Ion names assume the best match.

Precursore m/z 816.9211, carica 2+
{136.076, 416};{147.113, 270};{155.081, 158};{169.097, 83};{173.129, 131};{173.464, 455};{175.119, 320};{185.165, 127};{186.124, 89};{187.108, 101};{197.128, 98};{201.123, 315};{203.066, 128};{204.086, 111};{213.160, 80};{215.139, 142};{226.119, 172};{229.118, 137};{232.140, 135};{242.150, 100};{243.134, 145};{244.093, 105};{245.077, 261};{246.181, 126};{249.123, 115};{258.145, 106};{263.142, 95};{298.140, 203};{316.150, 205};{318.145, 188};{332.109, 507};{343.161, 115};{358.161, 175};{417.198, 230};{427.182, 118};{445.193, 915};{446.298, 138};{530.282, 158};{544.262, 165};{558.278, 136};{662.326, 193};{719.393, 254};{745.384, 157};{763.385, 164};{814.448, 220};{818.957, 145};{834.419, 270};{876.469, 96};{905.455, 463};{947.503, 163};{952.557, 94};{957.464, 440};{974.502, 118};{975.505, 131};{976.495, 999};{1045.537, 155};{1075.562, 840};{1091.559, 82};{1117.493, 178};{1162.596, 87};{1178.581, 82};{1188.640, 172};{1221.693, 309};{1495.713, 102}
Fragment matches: y1 = 147.113, a2 = 173.129, internal IV-CO = 185.165, b2 = 201.123, internal SD = 203.066, internal IV = 213.160, internal EI-CO = 215.139, internal VAA = 242.150, internal EI = 243.134, internal DE = 245.077, y2 = 246.181, b3-H2O = 298.140, b3 = 316.150, internal SDE = 332.109, internal DEI = 358.161, a4 = 417.198, b4-H2O = 427.182, b4 = 445.193, y4 = 446.298, a5 = 530.282, b5 = 558.278, y7 = 719.393, y8 = 834.419, y9 = 905.455, y10 = 976.495, y11 = 1075.562, y12 = 1188.640
Plausible peptides:
1. ISDEIVAADSGESIVK 0.99
Elemental formula: C69H117N17O28 | Intensity explained: 56% | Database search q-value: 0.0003 | Order not fixed by the main ion series: I1-S2, S10-E12, S13-I14

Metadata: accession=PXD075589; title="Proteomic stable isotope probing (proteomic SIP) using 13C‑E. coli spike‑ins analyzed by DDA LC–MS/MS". The sample: organism: mouse gut microbiome with Escherichia coli spike-in; material: feces peptides spiked with E. coli peptides; treatment: 13C-labeled E. coli peptide spike-in; dose: 2 atom% 13C. Protease used: trypsin. Spectra from Orbitrap Fusion, fragmentation method HCD.